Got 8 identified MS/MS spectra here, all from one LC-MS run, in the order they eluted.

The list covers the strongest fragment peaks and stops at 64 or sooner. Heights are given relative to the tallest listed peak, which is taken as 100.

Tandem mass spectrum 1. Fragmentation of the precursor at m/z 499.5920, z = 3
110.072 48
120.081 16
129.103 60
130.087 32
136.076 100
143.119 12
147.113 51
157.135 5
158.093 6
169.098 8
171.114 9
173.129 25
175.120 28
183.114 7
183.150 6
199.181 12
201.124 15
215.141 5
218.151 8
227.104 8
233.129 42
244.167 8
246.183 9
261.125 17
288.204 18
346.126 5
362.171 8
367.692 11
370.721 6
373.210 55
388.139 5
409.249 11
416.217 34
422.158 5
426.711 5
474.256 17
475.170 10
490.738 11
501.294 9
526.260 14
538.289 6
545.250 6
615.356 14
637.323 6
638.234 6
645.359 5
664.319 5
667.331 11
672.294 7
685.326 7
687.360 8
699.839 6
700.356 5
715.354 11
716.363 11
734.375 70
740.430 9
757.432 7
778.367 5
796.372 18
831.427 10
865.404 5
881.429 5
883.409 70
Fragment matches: y1 at 147.113, y2 at 218.151, y6 at 645.359, b4 at 545.250, b6 at 715.354, b7²⁺ at 426.711, b8²⁺ at 490.738, b9²⁺ at 526.260, y1-H2O at 129.103, y1-NH3 at 130.087, y2-NH3 at 201.124, a6 at 687.360, Imm-H at 110.072
What it could be:
  RWSDGLHQAVEAK 0.99
Theoretical neutral mass: 1495.7532 Da; Error: +0.7 ppm

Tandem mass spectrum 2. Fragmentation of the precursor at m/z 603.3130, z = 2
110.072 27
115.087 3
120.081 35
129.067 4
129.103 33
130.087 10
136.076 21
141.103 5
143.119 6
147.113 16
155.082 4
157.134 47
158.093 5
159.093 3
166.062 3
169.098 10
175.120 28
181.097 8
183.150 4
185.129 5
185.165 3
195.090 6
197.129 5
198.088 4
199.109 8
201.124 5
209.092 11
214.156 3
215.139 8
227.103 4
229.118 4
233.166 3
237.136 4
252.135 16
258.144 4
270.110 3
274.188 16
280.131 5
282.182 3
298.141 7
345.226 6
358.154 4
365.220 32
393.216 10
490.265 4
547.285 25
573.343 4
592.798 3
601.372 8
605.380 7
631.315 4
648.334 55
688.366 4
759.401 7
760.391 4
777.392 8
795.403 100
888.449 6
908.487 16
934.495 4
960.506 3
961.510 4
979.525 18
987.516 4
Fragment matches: y1 at 175.120, y2 at 274.188, y4 at 490.265, y5 at 547.285, y6 at 648.334, y7 at 795.403, y8 at 908.487, y9 at 979.525, b2 at 227.103, b3 at 298.141, y1-NH3 at 158.093, y7-H2O at 777.392, y9-H2O at 961.510, b2-H2O at 209.092, b3-H2O at 280.131, b4-H2O at 393.216, a2 at 199.109, internal PA-CO at 141.103, internal AI-CO at 157.134, internal PA at 169.098, internal AI at 185.129, internal EV-CO at 201.124, internal EV at 229.118, internal PAI at 282.182, Imm-F at 120.081
What it could be:
  EPAIFTGSEVR 0.99
Theoretical neutral mass: 1204.6088 Da; Error: +2.2 ppm; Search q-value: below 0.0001

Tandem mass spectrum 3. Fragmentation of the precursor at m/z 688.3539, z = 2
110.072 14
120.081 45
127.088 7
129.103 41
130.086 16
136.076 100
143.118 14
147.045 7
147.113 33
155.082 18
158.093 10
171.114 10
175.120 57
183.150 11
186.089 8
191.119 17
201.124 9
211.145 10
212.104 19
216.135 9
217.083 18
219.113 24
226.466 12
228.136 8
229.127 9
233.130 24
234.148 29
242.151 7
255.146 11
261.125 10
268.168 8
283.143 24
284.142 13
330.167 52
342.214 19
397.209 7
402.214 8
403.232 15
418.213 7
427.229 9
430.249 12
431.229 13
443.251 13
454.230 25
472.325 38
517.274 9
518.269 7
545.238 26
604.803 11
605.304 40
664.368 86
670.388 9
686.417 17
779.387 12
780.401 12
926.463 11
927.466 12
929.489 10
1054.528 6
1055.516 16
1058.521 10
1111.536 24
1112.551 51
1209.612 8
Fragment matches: y1 at 147.113, y3 at 430.249, y4 at 517.274, y8 at 929.489, y9 at 1058.521, b2 at 219.113, b5 at 518.269, y1-H2O at 129.103, y1-NH3 at 130.086, a2 at 191.119, Imm-F at 120.081
What it could be:
  FAVEANNLSPWK 0.90
Theoretical neutral mass: 1374.6932 Da; Error: +0.0 ppm; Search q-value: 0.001

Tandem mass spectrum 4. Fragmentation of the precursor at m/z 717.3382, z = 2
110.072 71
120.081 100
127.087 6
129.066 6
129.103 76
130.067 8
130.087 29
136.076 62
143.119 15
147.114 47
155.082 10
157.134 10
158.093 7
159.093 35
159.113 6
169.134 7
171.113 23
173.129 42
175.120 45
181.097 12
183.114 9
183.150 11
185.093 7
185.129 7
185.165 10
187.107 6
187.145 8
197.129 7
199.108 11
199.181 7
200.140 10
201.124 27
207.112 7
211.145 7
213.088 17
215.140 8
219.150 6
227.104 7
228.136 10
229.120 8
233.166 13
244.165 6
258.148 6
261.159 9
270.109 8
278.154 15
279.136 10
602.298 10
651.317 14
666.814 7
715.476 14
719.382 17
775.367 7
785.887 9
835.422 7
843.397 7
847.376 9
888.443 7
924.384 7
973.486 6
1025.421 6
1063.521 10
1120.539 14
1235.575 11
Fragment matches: y1 at 147.114, y2 at 278.154, y7 at 835.422, y9 at 1063.521, y10 at 1120.539, y11 at 1235.575, y12²⁺ at 666.814, b2 at 199.108, y1-H2O at 129.103, y1-NH3 at 130.087, b2-H2O at 181.097, b9-H2O at 924.384, b10-H2O at 1025.421, a2 at 171.113
What it could be:
  TPDGPMDDLTIMK 0.99
Theoretical neutral mass: 1432.6578 Da; Error: +2.8 ppm; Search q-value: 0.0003

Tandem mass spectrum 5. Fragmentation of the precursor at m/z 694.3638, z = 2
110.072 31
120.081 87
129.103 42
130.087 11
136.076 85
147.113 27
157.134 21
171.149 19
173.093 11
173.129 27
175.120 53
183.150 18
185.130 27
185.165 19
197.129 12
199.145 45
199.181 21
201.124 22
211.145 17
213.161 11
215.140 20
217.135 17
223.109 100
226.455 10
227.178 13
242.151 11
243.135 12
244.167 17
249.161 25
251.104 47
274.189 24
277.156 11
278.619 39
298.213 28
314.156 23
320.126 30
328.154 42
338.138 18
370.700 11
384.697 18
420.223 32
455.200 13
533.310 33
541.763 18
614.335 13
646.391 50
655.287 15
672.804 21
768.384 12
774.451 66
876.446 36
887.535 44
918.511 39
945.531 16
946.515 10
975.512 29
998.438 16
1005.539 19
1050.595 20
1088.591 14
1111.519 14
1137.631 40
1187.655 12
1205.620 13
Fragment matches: y1 at 175.120, y4 at 420.223, y5 at 533.310, y6 at 646.391, y7 at 774.451, y8 at 887.535, y9 at 1050.595, y10 at 1137.631, b2 at 251.104, b3 at 338.138, b3-H2O at 320.126, a2 at 223.109, Imm-Y at 136.076
What it could be:
  SYSYLQLISSAR 0.99
Theoretical neutral mass: 1386.7143 Da; Error: -0.9 ppm; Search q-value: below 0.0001

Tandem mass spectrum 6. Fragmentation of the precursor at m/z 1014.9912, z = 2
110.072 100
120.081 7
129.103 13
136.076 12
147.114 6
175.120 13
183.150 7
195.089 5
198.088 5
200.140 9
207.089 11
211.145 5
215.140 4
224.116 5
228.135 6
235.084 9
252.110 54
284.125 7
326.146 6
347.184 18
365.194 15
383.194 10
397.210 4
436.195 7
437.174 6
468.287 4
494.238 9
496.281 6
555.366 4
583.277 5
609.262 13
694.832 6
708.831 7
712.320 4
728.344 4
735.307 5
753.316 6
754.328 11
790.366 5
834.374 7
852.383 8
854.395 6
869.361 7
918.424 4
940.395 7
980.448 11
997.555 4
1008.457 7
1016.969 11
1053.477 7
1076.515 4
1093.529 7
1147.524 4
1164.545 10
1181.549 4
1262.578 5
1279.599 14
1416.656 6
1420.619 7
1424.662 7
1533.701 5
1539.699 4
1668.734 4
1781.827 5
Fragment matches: y1 at 147.114, y5 at 583.277, y6 at 712.320, y12 at 1420.619, y13 at 1533.701, b2 at 211.145, b4 at 397.210, b5 at 496.281, y1-H2O at 129.103, a2 at 183.150, a5 at 468.287, Imm-Y at 136.076
What it could be:
  LPGEVISEEYSLEYGTDK 0.90
Theoretical neutral mass: 2027.9575 Da; Error: +5.1 ppm; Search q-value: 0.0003

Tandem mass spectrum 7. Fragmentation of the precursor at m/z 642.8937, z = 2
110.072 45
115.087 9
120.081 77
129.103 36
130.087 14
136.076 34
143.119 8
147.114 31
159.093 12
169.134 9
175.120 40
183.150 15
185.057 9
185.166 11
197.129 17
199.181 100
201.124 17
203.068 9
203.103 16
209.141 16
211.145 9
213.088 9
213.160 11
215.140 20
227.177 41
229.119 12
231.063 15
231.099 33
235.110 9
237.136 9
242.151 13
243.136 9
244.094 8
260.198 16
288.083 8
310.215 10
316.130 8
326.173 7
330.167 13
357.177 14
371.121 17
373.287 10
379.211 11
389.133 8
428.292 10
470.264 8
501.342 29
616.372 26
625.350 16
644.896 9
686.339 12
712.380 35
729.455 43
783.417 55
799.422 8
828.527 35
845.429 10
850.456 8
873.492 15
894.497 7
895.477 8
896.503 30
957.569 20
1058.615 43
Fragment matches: y1 at 147.114, y2 at 260.198, y3 at 373.287, y5 at 501.342, y6 at 616.372, y7 at 729.455, y8 at 828.527, y9 at 957.569, y10 at 1058.615, b2 at 227.177, y1-H2O at 129.103, y1-NH3 at 130.087, b3-H2O at 310.215, b9-H2O at 894.497, a2 at 199.181, internal GAL at 242.151, internal DGA at 244.094, internal TEV at 330.167, internal LDGA at 357.177
What it could be:
  LLTEVLDGALLK 0.99
Theoretical neutral mass: 1283.7701 Da; Error: +2.2 ppm; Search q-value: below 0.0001

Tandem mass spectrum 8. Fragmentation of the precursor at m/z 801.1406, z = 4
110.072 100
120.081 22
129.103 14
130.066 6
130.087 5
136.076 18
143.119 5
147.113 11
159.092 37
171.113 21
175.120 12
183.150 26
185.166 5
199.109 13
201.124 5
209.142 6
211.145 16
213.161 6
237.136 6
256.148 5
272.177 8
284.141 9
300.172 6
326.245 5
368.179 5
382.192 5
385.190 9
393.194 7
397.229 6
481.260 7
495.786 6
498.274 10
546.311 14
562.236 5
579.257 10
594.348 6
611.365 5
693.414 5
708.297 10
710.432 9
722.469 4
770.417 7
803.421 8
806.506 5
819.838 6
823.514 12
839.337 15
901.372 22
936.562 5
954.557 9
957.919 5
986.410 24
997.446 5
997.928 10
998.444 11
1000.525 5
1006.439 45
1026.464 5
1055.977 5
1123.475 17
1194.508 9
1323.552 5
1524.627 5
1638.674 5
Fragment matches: y1 at 175.120, y3 at 393.194, y5 at 579.257, y6 at 708.297, y7 at 839.337, y8 at 986.410, y9 at 1123.475, y9²⁺ at 562.236, y10 at 1194.508, y11 at 1323.552, y13 at 1524.627, y14 at 1638.674, y14²⁺ at 819.838, y15²⁺ at 901.372, y16²⁺ at 957.919, y17²⁺ at 1006.439, y18²⁺ at 1055.977, b2 at 199.109, b3 at 385.190, b4 at 498.274, b5 at 611.365, b6 at 710.432, b7 at 823.514, b8 at 954.557, b9²⁺ at 546.311, y17-H2O²⁺ at 997.446, y17-NH3²⁺ at 997.928, a2 at 171.113, internal PI-CO at 183.150, internal IV-CO at 185.166, internal HV-CO at 209.142, internal PI at 211.145, internal IV at 213.161, internal HV at 237.136, internal PW-CO at 256.148, internal WL-CO at 272.177, internal PW at 284.141, internal WL at 300.172, internal LIV at 326.245, internal MHV at 368.179, internal LMH at 382.192, internal VLMH at 481.260, internal PWLIVL at 722.469, Imm-H at 110.072, Imm-F at 120.081, Imm-Y at 136.076, Imm-W at 159.092
What it could be:
  TPWLIVLMHVPIYNSNEAHFMEGESMR 0.99
Theoretical neutral mass: 3200.5246 Da; Error: +2.7 ppm; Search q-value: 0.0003

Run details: Digestion was done with trypsin. Fragmentation by HCD.